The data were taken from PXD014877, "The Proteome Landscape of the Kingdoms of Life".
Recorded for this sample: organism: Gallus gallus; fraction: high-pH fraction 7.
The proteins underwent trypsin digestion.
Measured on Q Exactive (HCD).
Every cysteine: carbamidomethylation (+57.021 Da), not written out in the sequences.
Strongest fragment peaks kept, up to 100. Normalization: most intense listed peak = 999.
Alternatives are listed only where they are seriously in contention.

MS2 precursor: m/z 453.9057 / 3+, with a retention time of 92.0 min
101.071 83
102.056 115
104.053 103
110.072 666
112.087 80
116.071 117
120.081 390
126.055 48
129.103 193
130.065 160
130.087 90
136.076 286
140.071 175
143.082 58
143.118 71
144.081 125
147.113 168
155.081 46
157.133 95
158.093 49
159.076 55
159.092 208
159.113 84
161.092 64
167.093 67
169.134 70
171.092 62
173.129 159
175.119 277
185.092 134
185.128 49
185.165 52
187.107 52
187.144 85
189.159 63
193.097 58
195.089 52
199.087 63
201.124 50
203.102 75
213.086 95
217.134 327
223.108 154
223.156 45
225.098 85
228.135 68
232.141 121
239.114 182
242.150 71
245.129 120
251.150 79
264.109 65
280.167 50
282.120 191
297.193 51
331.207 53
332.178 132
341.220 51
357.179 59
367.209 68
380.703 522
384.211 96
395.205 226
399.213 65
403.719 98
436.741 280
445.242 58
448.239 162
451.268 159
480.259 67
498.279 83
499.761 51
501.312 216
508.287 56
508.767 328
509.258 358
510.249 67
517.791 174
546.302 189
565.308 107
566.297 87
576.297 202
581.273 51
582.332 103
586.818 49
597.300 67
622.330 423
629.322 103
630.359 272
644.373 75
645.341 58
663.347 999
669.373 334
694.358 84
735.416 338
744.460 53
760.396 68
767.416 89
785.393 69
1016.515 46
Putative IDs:
1. ETIGSHLLNYGR (near certain)
Calculated mass: 1358.6943 Da
Intensity explained: 29%
Backbone bonds with an ion: 9 of 11
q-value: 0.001
Termini: one end was not made by the enzyme
Order not shown by the fragments: E1-T2, L8-N9
What each peak is:
m/z 110.072: Imm-H
m/z 622.330: y5
m/z 735.416: y6
m/z 508.767: y9^2
m/z 136.076: Imm-Y
m/z 436.741: y7^2
m/z 175.119: y1
m/z 395.205: y3
m/z 282.120: int GSH
m/z 451.268: int SHLL
m/z 232.141: y2
m/z 102.056: a1
m/z 565.308: y10^2
m/z 213.086: b2-18
m/z 112.087: Imm-R-17
m/z 203.102: a2
m/z 480.259: y8^2
m/z 264.109: int GSH-18
m/z 341.220: int LLN
m/z 499.761: y9-18^2
m/z 158.093: y1-17